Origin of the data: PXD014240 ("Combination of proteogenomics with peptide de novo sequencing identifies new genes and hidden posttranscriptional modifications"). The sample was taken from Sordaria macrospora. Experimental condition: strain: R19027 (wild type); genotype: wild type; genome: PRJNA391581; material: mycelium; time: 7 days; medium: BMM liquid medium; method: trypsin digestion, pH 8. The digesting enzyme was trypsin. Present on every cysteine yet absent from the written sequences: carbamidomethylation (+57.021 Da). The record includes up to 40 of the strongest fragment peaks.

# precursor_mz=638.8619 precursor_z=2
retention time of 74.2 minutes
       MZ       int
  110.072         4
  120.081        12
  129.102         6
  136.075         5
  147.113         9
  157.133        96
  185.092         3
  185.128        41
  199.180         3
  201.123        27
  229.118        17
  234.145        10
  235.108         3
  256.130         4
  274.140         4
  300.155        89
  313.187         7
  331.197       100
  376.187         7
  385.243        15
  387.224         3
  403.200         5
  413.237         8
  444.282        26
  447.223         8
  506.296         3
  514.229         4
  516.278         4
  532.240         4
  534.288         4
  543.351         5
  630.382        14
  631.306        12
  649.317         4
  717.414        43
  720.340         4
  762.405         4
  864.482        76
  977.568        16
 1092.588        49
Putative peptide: AIDIFSSVLPSK - very high, 99%
Mods: none; Precursor error: +1.4 ppm; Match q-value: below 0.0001; Organism: Sordaria macrospora; Precursor neutral mass: 1275.709 Da
Peak identities: y1 (147.113); y2 (234.145); y3 (331.197); y4 (444.282); y5 (543.351); y6 (630.382); y7 (717.414); y8 (864.482); y9 (977.568); y10 (1092.588); b2 (185.128); b3 (300.155); b4 (413.237); y1-H2O (129.102); y3-H2O (313.187); a2 (157.133); a4 (385.243); internal PS (185.092); internal ID-CO (201.123); internal ID (229.118); internal FS (235.108); internal SSV-H2O (256.130); internal SSV (274.140); internal DIF (376.187); internal SSVL (387.224); immonium F (120.081)